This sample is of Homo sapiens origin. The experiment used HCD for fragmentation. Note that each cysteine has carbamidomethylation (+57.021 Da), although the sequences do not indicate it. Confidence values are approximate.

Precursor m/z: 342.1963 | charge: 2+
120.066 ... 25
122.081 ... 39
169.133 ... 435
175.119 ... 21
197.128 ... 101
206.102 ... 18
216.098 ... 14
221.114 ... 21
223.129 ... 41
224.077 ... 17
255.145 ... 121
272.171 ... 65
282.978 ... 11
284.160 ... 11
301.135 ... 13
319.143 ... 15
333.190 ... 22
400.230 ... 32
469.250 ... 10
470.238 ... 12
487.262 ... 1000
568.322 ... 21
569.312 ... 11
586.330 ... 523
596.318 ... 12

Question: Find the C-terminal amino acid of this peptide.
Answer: R, arginine.

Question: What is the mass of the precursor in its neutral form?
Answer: Result 682.378 Da; calc: (m/z − 1.00728) × 2.

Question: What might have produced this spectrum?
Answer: PVSQPR 99%

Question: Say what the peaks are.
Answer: y4 at 487.262, y5 at 586.330, a2 at 169.133, y2-NH3 at 255.145, b2 at 197.128, y2 at 272.171, y3 at 400.230, precursor-H2O++ at 333.190, y5-H2O at 568.322, y1 at 175.119, int(SQ) at 216.098, y4-NH3 at 470.238, b3 at 284.160, y4-H2O at 469.250